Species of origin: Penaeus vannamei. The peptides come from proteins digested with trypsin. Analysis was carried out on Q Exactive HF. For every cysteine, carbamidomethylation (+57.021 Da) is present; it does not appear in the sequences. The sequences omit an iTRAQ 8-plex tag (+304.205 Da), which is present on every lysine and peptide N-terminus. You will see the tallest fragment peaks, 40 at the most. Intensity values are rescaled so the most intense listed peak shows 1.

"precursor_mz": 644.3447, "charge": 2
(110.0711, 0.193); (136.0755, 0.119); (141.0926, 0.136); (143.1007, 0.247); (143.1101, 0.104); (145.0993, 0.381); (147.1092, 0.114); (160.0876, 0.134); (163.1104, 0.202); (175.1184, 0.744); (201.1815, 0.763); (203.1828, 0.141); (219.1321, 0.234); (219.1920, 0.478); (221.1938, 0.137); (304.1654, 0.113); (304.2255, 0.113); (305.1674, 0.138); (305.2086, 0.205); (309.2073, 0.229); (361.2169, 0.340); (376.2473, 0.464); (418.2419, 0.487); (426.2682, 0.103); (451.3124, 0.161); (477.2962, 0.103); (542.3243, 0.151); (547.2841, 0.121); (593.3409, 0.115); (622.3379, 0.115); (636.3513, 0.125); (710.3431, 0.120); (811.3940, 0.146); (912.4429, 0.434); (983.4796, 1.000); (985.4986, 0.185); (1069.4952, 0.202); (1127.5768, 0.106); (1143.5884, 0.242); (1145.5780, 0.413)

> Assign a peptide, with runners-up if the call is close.
ATTYGESVR
Posterior probability: 0.99
Not ruled out: none

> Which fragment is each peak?
* 136.0755 = immonium Y
* 175.1184 = y1
* 361.2169 = y3
* 376.2473 = b1
* 477.2962 = b2
* 547.2841 = y5
* 710.3431 = y6
* 811.3940 = y7
* 912.4429 = y8

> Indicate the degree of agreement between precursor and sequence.
With a calculated m/z of 644.3459, the error comes to -1.9 ppm.

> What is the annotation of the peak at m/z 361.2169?
The ion y3 gives the peak at m/z 361.2169; it corresponds to the last 3 residues (SVR), charge 1+.